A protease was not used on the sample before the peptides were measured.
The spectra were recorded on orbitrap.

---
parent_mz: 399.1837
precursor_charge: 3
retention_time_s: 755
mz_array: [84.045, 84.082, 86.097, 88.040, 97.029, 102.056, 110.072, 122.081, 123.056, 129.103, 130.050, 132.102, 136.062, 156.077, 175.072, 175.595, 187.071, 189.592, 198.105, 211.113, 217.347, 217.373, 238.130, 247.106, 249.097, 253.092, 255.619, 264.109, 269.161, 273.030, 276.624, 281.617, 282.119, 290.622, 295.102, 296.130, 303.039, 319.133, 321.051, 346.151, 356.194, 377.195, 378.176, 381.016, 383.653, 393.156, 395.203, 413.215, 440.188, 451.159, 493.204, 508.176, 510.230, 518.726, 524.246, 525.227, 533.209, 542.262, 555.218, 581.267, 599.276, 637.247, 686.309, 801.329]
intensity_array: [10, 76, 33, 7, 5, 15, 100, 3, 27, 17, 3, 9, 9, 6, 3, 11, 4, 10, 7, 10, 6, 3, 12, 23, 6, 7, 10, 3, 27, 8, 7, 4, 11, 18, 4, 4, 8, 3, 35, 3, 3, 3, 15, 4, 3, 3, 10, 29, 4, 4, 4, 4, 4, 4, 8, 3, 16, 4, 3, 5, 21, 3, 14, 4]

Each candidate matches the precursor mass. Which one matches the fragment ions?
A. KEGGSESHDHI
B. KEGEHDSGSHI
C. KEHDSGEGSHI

Choose C, KEHDSGEGSHI. Counting the matched b and y ions gives 2 for A, 5 for B and 12 for C.

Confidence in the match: high, 99%
Peak labels: 110.07 = imm H | 84.08 = imm K-NH3 | 86.10 = imm L/I | 413.22 = y4 | 269.16 = y2 | 247.11 = b4-NH3^2+ | 599.28 = y6 | 290.62 = b5-NH3^2+ | 102.06 = imm E | 378.18 = b3-NH3 | 686.31 = y7 | 282.12 = internal GSH | 255.62 = b4^2+ | 395.20 = b3 | 189.59 = b3-NH3^2+ | 84.05 = imm E-H2O | 132.10 = y1 | 524.25 = y5-H2O | 198.11 = b3^2+ | 88.04 = imm D | 253.09 = internal HD | 581.27 = y6-H2O | 801.33 = y8 | 542.26 = y5 | 187.07 = internal GE | 493.20 = b4-NH3 | 510.23 = b4 | 264.11 = internal GSH-H2O | 319.13 = b6-NH3^2+ | 377.20 = b3-H2O | 356.19 = y3 | 383.65 = b7-NH3^2+